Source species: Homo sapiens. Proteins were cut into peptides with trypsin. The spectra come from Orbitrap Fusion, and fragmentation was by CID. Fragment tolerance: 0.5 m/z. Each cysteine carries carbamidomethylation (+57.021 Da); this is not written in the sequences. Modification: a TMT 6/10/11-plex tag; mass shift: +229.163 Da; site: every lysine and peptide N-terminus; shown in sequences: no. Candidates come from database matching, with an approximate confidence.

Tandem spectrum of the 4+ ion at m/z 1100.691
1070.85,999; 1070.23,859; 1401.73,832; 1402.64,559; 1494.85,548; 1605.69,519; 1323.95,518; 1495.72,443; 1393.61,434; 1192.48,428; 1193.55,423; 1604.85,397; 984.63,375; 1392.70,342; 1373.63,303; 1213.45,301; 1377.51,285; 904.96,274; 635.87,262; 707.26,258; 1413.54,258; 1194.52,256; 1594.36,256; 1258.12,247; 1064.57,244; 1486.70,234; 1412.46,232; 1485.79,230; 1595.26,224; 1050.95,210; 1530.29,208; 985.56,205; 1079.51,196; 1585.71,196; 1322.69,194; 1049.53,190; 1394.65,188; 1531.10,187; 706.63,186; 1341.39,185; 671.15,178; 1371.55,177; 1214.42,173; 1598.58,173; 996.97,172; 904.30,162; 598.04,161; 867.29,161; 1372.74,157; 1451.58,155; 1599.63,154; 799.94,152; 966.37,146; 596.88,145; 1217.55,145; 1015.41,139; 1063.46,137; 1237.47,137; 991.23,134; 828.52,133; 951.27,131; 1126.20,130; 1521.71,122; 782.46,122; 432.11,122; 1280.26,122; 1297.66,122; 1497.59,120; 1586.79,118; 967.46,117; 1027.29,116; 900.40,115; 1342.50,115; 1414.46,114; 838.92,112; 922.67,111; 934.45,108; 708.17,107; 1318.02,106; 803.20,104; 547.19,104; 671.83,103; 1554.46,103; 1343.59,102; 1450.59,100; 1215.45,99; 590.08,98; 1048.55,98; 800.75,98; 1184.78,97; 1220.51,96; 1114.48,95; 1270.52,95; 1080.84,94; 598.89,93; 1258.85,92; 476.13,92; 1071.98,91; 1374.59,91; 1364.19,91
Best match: MDACCCSVGAAWGTEECEECPM[+15.9949]RNTPEYEELCPR
Reliability: confident, 99%
Calculated mass: 4398.7386 Da; Explained intensity: 32%; Bond coverage: 18 of 33; Protein: Fibrillin-1 (FBN1, P35555); Protein positions: 977-1010; Neutral mass: 4398.735 Da; Order not fixed by the main ion series: M1-D2, G13-T14, E16-E19, C20-T25, P26-E27, E29-L31, C32-R34
Explained peaks:
ion	m/z
y_3	432.11
b_2	476.13
b_3	547.19
b_4	707.26
b_4 isotope	708.17
y_6	803.20
b_5	867.29
y_7	966.37
y_15++	984.63
b_6	1027.29
b_7	1114.48
y_9	1192.48
b_8	1213.45
b_8 isotope	1214.42
y_19++	1258.12
b_9	1270.52
y_20++	1322.69
b_10	1341.39
b_10 isotope	1342.50
y_22-H2O++	1392.70
y_22++	1401.73
b_11	1412.46
b_11 isotope	1413.54
y_23++	1494.85
y_24++	1530.29
y_26++	1594.36
b_12	1598.58
b_12 isotope	1599.63
b_25++	1604.85